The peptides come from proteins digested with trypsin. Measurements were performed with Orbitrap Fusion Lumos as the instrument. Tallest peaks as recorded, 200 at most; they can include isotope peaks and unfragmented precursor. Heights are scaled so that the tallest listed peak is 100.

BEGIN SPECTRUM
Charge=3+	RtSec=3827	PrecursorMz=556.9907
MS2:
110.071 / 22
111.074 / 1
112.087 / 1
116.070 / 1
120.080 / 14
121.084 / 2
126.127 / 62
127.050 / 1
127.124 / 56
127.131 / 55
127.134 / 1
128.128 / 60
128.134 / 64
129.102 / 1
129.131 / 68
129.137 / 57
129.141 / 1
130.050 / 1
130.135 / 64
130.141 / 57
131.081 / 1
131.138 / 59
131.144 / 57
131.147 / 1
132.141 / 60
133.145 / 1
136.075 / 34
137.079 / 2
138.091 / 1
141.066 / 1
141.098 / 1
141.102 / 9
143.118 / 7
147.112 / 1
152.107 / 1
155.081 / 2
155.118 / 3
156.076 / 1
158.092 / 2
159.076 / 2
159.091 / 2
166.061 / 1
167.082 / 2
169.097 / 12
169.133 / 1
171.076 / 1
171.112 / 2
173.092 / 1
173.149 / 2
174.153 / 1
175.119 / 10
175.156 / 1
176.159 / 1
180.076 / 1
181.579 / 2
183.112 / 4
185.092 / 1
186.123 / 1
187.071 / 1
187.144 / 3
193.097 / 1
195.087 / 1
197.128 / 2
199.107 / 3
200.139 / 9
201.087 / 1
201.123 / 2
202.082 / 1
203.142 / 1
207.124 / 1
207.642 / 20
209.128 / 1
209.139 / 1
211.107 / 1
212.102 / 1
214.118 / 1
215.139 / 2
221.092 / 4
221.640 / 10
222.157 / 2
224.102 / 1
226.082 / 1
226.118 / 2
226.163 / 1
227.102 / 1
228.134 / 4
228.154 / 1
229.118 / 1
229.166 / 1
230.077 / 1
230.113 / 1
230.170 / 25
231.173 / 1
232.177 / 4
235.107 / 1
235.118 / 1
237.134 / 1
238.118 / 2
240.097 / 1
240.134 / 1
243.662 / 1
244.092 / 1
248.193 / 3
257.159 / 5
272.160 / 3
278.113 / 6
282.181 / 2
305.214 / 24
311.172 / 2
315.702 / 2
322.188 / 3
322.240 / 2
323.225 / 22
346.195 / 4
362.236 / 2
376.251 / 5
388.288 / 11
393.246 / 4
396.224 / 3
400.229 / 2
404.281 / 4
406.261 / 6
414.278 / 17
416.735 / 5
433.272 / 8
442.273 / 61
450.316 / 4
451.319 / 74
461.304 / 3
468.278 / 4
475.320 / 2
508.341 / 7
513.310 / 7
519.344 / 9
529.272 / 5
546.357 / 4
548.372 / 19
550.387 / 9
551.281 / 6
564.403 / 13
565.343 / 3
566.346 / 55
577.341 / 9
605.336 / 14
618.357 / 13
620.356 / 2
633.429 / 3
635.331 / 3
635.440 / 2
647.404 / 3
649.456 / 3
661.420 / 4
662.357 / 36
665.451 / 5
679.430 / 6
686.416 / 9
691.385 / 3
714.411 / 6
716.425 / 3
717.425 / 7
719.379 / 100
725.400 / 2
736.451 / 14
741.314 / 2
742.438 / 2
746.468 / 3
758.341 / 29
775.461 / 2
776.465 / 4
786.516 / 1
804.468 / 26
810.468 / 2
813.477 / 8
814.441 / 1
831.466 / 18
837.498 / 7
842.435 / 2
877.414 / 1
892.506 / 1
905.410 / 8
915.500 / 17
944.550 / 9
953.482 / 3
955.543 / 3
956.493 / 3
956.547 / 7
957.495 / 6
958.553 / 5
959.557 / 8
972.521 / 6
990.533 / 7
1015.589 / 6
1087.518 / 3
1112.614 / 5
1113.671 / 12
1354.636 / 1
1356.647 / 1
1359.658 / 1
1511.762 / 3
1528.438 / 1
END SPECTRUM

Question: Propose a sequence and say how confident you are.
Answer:
- [TMTpro]-HYGGLTGLN[Deamidated]K[TMTpro] - 99%

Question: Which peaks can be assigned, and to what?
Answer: 451.319 is y1 +K[TMTpro], 226.163 is y1^2, 566.346 is y2 +N[Deamidated], 679.430 is y3 +L, 736.451 is y4 +G, 837.498 is y5 +T, 442.273 is b1 +[TMTpro]-H, 221.640 is b1^2, 605.336 is b2 +Y, 662.357 is b3 +G, 719.379 is b4 +G, 416.735 is b5^2 +L, 990.533 is b7 +TG, 661.420 is y3-18, 915.500 is b6-18, 972.521 is b7-18, 414.278 is a1, 577.341 is a2, 691.385 is a4, 131.081 is int TG-28, 141.066 is int TG-18, 143.118 is int GL-28, 159.076 is int TG, 171.112 is int GL, 187.144 is int LT-28, 193.097 is int YG-28, 197.128 is int LT-18, 201.123 is int LN[Deamidated]-28, 215.139 is int LT, 221.092 is int YG, 228.134 is int GGL, 229.118 is int LN[Deamidated], 272.160 is int GLT, 278.113 is int YGG, 110.071 is Imm-H, 136.075 is Imm-Y, 305.214 is cleaved tag, 126.127 is reporter ion, 127.124 is reporter ion, 127.131 is reporter ion, 127.134 is reporter ion, 128.128 is reporter ion, 128.134 is reporter ion, 129.131 is reporter ion, 129.137 is reporter ion, 129.141 is reporter ion, 130.135 is reporter ion, 130.141 is reporter ion, 131.138 is reporter ion, 131.144 is reporter ion, 131.147 is reporter ion, 132.141 is reporter ion, 133.145 is reporter ion, 111.074 is Imm-H 13C, 137.079 is Imm-Y 13C

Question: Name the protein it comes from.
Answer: Phosphoglycerate mutase 2 (Pgam2, O70250), residues 91 to 100 (other genes whose proteins hold it: 1).

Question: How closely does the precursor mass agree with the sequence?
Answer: The calculated m/z is 556.9903, so the error is +0.6 ppm.